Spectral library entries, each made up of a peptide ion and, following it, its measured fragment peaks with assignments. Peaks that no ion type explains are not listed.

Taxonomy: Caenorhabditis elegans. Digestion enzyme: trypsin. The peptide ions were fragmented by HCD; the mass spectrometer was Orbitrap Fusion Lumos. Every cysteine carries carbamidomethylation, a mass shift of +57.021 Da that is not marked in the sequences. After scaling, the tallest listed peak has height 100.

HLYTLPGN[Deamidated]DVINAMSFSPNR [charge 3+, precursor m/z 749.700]
120.081	7	Imm-F
175.120	10	y1
186.089	6	internal NA
187.145	20	internal TL-CO
215.139	10	internal TL
223.157	14	a2
228.136	13	internal IN
251.152	35	b2
369.190	19	y3-NH3
385.140	35	internal PGN[Deamidated]D
386.218	33	y3
396.206	14	b3-H2O
414.218	12	b3
456.222	12	y4-NH3
473.250	45	y4
484.208	14	internal PGN[Deamidated]DV
497.254	17	b4-H2O
515.264	20	b4
600.356	19	a5
610.339	46	b5-H2O
620.318	45	y5
628.349	89	b5
705.358	16	b13++
707.351	100	y6
820.380	8	y7-H2O
838.393	75	y7
909.431	39	y8
1006.454	12	y9-NH3
1012.484	68	b9
1023.474	93	y9
1093.537	8	b10-H2O
1111.547	56	b10
1136.556	24	y10
1137.553	31	y10 iso1
1224.630	14	b11
1409.711	7	b13
Match probability: 90%

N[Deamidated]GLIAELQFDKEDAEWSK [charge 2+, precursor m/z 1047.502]
129.102	15	y1-H2O
147.114	18	y1
159.092	49	Imm-W
234.147	24	y2
258.144	16	a3
286.141	100	b3
399.226	27	b4
420.226	30	y3
599.304	20	b6
620.309	32	y5
712.385	18	b7
735.329	16	y6
848.390	18	y14++
992.476	34	y8
1107.495	26	y9
1254.567	70	y10
1365.591	39	y11-NH3
1382.621	26	y11
1474.700	21	b13
1624.758	26	y13
1695.785	33	y14
Match probability: 95%

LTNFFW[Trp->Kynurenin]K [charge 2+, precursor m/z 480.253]
120.081	35	Imm-F
129.102	29	y1-H2O
130.087	23	y1-NH3
147.113	52	y1
187.145	71	a2
197.129	17	b2-H2O
215.140	31	b2
216.099	20	internal TN
234.124	20	internal NF-CO
262.120	20	internal NF
295.146	11	internal FF
301.190	12	a3
320.163	24	y2-NH3
337.188	51	y2
338.153	14	internal FW[Trp->Kynurenin]
363.168	27	internal TNF
409.189	25	internal NFF
415.196	13	y6-NH3++
484.259	54	y3
631.328	27	y4
728.346	10	y5-NH3
745.371	80	y5
846.420	100	y6
Match probability: 90%

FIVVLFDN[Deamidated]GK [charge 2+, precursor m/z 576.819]
120.081	24	Imm-F
129.103	4	y1-H2O
130.086	3	y1-NH3
147.113	5	y1
171.150	8	internal VV-CO
185.167	3	internal IV-CO
199.145	10	internal VV
204.135	19	y2
213.161	6	internal IV
233.166	100	a2
261.161	52	b2
301.152	3	y3-H2O
312.230	7	internal IVV
319.163	31	y3
360.231	21	b3
376.189	4	internal LFD
378.129	3	internal FDN[Deamidated]
416.183	4	y4-H2O
431.303	3	a4
434.192	17	y4
459.298	3	b4
491.219	6	internal LFDN[Deamidated]
563.250	6	y5-H2O
581.261	32	y5
676.336	7	y6-H2O
694.345	38	y6
775.399	5	y7-H2O
793.414	34	y7
892.483	62	y8
1005.567	4	y9
Match probability: 99%